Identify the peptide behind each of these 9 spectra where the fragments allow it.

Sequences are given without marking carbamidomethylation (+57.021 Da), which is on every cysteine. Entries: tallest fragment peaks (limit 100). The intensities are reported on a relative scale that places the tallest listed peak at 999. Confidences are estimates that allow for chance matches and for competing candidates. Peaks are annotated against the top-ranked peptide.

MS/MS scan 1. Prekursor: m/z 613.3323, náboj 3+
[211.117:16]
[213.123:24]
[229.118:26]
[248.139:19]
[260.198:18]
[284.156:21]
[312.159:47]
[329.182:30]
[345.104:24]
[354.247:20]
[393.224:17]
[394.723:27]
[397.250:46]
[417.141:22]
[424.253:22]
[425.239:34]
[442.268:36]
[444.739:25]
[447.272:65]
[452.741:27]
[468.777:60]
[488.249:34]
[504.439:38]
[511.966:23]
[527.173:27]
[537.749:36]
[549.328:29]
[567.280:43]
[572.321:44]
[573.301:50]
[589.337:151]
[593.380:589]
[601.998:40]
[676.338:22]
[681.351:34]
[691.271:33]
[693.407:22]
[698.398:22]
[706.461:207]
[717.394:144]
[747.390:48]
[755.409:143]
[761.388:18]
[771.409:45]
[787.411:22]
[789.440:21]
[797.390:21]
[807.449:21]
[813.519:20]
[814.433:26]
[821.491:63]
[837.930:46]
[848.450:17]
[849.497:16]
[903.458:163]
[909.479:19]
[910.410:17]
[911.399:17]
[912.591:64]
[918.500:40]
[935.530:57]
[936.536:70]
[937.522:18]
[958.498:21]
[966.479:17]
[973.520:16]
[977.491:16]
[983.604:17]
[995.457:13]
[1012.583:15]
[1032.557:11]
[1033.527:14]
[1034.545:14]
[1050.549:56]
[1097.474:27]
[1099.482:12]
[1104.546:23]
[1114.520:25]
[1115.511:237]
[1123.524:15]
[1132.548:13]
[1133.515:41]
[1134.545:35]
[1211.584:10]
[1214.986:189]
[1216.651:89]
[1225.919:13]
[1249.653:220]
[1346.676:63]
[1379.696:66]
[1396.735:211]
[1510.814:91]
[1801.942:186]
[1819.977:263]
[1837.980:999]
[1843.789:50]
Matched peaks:
ion	m/z
prec	1837.980
y5	593.380
b9-NH3	1115.511
y11	1249.653
y12	1396.735
y6	706.461
b7	903.458
b4	589.337
b5	717.394
y13^2	755.409
y12-NH3	1379.696
int(LPVH)	447.272
y7	821.491
y8	935.530
y9	1050.549
b2-NH3	312.159
y3	397.250
b14-NH3^2	837.930
b6-NH3	771.409
y8-NH3	918.500
b3	442.268
b3-NH3	425.239
b2	329.182
b6^2	394.723
int(DL)	229.118
b9-H2O	1114.520
b3-NH3^2	213.123
int(DND)	345.104
b3-H2O	424.253
y2	260.198
y9-NH3	1033.527
b9	1132.548
y9-H2O	1032.557
Plausible peptides:
* QK[+72.0211]LFQADNDLPVHLK - more likely than not
Measured neutral mass: 1836.975 Da

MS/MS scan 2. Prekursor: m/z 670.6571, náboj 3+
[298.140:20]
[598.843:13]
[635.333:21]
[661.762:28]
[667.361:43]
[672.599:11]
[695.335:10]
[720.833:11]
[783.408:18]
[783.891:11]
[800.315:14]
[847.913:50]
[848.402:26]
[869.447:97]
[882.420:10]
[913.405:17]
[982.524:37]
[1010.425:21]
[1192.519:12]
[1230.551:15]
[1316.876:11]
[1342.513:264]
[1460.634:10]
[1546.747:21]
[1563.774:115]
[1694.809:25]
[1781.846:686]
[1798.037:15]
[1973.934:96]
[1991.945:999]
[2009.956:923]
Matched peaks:
ion	m/z
prec	2009.956
y14	1781.846
y12	1563.774
y7	869.447
y13^2	847.913
y10^2	667.361
y8	982.524
y13	1694.809
b8-H2O	1010.425
y12-NH3	1546.747
b3-H2O	298.140
y9^2	598.843
y14-H2O^2	882.420
Plausible peptides:
* EVSMDDHK[+86.0368]LSLDELHR - about even
Measured neutral mass: 2008.949 Da

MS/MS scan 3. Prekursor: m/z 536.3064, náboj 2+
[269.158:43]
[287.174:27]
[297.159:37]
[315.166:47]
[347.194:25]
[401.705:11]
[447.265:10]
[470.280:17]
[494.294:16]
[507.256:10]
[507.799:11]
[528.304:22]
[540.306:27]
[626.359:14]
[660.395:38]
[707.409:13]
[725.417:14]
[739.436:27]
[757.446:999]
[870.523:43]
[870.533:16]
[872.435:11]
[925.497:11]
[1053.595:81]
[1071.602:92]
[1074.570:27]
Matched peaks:
ion	m/z
y6	757.446
prec	1071.602
b4	315.166
y5	660.395
b4-H2O	297.159
int(PK[+86.0368]VE)	540.306
y6-H2O	739.436
a4	287.174
y3	347.194
y8-H2O^2	470.280
y7	870.533
b7	725.417
b6	626.359
b7-H2O	707.409
b9	925.497
y9^2	507.799
Plausible peptides:
* GGSLPK[+86.0368]VEAK - more likely than not
Measured neutral mass: 1070.598 Da

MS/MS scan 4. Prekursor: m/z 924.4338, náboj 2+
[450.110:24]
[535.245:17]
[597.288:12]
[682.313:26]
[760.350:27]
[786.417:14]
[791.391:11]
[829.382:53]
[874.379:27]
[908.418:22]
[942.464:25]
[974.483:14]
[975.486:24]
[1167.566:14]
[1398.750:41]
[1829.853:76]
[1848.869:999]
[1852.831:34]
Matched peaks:
ion	m/z
y11	1398.750
y6	760.350
b6	874.379
b3	450.110
y8	974.483
y5	597.288
Plausible peptides:
* CCEPLK[+86.0368]TLYGTYEK - about even
Measured neutral mass: 1846.853 Da

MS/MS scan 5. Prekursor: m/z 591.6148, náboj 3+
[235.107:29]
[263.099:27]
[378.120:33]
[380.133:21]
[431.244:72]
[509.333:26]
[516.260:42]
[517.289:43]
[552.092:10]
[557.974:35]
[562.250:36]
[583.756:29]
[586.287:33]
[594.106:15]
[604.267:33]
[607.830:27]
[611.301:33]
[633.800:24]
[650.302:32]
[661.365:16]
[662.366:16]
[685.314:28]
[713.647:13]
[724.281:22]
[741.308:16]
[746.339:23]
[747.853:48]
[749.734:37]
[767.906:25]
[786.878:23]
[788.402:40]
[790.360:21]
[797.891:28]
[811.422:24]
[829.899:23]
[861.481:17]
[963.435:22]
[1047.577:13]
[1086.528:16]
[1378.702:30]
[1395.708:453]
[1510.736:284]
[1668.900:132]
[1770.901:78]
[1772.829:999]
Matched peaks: no assignments
Plausible peptides: unidentified
Measured neutral mass: 1771.823 Da

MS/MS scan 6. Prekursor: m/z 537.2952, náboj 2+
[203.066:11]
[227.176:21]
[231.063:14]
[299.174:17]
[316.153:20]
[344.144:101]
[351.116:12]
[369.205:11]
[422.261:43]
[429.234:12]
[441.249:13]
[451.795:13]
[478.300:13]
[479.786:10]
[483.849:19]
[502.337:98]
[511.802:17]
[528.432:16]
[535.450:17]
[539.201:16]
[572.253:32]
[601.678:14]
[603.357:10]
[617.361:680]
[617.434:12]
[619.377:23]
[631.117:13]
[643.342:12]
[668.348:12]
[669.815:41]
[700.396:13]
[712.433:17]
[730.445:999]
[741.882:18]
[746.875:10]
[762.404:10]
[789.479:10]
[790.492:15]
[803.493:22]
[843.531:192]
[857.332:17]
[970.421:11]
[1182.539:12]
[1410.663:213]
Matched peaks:
ion	m/z
y5	730.445
y4	617.361
y6	843.531
b3	344.144
y3	502.337
y6^2	422.261
b5	572.253
int(II)	227.176
a3	316.153
y5-H2O	712.433
b2	231.063
a2	203.066
y7^2	479.786
Plausible peptides:
* DDIIDLK[+86.0368]R - highly likely
Mods: hydroxyisobutyrylation on K7
Source protein: Cubilin (Cubn, Q9JLB4)
Residues: 87-94
Protein's organism: Mus musculus
Measured neutral mass: 1072.576 Da

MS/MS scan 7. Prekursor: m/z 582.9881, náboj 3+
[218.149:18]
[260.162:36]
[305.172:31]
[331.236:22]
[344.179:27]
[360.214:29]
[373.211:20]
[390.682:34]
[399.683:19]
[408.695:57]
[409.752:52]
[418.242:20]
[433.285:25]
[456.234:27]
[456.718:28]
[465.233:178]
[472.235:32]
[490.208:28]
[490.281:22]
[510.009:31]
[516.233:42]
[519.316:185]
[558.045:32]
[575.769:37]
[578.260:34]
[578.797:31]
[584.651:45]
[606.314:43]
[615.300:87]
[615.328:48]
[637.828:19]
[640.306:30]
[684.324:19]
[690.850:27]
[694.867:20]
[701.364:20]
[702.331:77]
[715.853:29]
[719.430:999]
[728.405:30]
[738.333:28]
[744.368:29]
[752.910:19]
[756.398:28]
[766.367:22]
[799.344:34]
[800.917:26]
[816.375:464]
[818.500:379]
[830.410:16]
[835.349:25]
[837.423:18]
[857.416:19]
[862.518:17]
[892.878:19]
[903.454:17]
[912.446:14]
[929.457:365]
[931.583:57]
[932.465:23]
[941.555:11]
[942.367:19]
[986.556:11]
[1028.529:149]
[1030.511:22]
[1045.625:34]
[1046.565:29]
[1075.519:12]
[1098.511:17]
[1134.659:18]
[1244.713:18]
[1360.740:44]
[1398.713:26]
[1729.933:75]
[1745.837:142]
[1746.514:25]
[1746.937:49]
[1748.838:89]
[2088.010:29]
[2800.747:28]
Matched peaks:
ion	m/z
y6	719.430
b7	816.375
y7	818.500
b8	929.457
y5	519.316
b8^2	465.233
b9	1028.529
b5	615.300
b6	702.331
b7^2	408.695
y8	931.583
y7^2	409.752
b10-NH3^2	606.314
b4	516.233
y5^2	260.162
b7-NH3	799.344
y9	1045.625
y6^2	360.214
b13-H2O^2	756.398
b8-NH3^2	456.718
b8-H2O^2	456.234
b12-H2O	1398.713
b14^2	800.917
y3	331.236
int(STLA)	373.211
b6-H2O	684.324
b7-H2O^2	399.683
y2	218.149
Plausible peptides:
* KEEEVSNLVK[+72.0211]STLAK - highly likely
Mods: lactylation on K10
Source protein: Peroxisomal trans-2-enoyl-CoA reductase (Pecr, Q99MZ7)
Residues: 83-97
Protein's organism: Mus musculus
Measured neutral mass: 1745.942 Da

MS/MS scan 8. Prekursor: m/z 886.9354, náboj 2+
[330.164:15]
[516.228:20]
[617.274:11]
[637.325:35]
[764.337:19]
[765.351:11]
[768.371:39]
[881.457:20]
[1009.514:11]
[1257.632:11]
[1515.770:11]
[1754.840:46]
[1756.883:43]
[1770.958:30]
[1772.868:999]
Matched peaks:
ion	m/z
y6	768.371
y5	637.325
b4	516.228
y7	881.457
b6	764.337
b2	330.164
y10	1257.632
b5	617.274
y8	1009.514
Plausible peptides:
* K[+86.0368]DGETFQLMELYGR - about even
Measured neutral mass: 1771.856 Da

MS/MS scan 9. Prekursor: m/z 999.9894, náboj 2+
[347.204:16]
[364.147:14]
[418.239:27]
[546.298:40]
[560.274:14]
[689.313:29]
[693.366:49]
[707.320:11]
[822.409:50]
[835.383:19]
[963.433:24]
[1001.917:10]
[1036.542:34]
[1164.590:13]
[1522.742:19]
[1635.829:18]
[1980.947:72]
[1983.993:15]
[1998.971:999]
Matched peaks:
ion	m/z
prec	1998.971
y7	822.409
y6	693.366
y5	546.298
y8	1036.542
b6-H2O	689.313
y4	418.239
b8	963.433
y12	1522.742
b7	835.383
y13	1635.829
y3	347.204
b3	364.147
b5-H2O	560.274
y9	1164.590
b6	707.320
Plausible peptides:
* SFELTEQQK[+86.0368]EFQATAR - highly likely
Mods: hydroxyisobutyrylation on K9
Source protein: Medium-chain specific acyl-CoA dehydrogenase, mitochondrial (Acadm, P45952)
Residues: 38-53
Protein's organism: Mus musculus
Measured neutral mass: 1997.964 Da
Specificity: one end was not made by the enzyme

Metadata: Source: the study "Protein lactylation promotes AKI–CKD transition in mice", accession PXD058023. organism=Mus musculus. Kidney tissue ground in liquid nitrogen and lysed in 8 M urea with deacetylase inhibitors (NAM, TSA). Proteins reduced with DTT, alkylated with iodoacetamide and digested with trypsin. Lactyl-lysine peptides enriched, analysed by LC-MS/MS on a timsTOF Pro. The sample was digested using trypsin. The mass spectrometer used for acquisition was timsTOF Pro. Note that fragments of known charge are reported as if singly charged.